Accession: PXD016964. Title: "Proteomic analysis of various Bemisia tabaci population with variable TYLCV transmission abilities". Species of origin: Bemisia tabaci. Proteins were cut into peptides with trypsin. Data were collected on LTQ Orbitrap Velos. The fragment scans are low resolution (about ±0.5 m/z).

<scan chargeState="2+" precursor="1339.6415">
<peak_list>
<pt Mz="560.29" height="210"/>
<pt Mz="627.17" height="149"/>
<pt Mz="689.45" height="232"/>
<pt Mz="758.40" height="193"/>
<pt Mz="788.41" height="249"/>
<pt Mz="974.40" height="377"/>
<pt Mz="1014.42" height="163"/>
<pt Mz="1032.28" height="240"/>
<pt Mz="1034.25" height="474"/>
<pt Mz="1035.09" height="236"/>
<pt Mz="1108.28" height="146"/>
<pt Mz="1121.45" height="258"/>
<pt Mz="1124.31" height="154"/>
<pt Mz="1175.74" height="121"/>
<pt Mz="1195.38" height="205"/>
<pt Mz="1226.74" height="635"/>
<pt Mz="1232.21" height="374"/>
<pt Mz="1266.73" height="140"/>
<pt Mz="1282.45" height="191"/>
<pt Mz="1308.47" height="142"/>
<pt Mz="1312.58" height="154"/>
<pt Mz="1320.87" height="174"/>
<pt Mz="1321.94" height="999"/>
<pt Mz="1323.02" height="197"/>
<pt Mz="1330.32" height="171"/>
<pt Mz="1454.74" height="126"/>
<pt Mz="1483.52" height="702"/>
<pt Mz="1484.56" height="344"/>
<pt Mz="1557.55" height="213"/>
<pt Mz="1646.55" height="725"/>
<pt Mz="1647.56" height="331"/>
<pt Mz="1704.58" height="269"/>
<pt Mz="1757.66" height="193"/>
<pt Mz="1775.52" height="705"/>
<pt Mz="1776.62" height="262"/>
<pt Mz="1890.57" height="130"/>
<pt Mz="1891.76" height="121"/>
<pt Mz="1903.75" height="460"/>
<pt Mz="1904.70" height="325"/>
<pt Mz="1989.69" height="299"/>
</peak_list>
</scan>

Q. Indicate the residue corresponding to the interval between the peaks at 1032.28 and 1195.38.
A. The residue matching the gap of 163.10 is tyrosine (Y), residue mass 163.06.

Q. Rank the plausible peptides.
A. NTSETEIKEYFSQFGEVESVNIK
Posterior probability: 99%
Close rivals: none close

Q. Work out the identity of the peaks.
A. 560.29 y5; 689.45 y6; 758.40 b7-NH3; 788.41 y7; 974.40 y9; 1014.42 b9-H2O; 1032.28 b9; 1121.45 y10; 1124.31 y19^2; 1195.38 b10; 1232.21 y21^2; 1266.73 b22^2; 1282.45 y22^2; 1330.32 parent-H2O^2; 1483.52 y13; 1484.56 y13+i; 1557.55 b13; 1646.55 y14; 1647.56 y14+i; 1704.58 b14; 1757.66 y15-H2O; 1775.52 y15; 1776.62 y15+i; 1890.57 b16; 1891.76 b16+i; 1903.75 y16; 1904.70 y16+i; 1989.69 b17

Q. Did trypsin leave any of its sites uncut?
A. 1 (after K8).

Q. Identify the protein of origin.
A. RRM domain-containing protein (BEMITA_LOCUS14165, A0A9P0AP47), residues 27 to 49.